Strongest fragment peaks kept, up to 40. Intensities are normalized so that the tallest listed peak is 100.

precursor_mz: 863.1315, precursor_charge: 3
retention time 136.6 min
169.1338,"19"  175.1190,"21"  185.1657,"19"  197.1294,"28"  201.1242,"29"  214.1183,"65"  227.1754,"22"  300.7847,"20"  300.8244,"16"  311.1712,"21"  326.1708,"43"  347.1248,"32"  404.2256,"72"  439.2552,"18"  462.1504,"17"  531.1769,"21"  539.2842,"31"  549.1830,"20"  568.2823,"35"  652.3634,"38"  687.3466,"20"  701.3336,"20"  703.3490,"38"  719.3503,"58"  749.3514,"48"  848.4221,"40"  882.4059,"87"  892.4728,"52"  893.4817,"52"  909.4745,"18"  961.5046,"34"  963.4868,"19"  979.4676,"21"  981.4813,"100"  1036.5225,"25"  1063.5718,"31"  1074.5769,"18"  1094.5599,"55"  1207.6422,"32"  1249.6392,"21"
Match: VNPVEIGAESLASLLIVYPW(diox)TQR
Match probability: 85%
Molecular formula: C118H187N29O36
Theoretical neutral mass: 2586.3694 Da
Precursor error: +1.3 ppm
Order not fixed by the main ion series: V1-N2, V4-E5, G7-E9, S10-L14, P19-W20, T21-Q22
Assignments:
y1 175.1190
y3 404.2256
y5 719.3503
y6 882.4059
y7 981.4813
y8 1094.5599
y9 1207.6422
b2 214.1183
b3 311.1712
b5 539.2842
b6 652.3634
b9 909.4745
y5-H2O 701.3336
y7-H2O 963.4868
b10-NH3 979.4676
b13-H2O 1249.6392
internal-PV-CO 169.1338
internal-PV 197.1294
internal-SL 201.1242
internal-LL 227.1754
internal-PVE 326.1708
internal-PVEI 439.2552

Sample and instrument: The sample analysed here came from Rattus norvegicus. Sample details: strain: Sprague-Dawley; material: liver; treatment: disulfiram; dose: 100 mg/kg body weight; medium: standard diet; time: 12 weeks. Cleaved with trypsin. Instrument used: Q Exactive. Fragmentation used: HCD.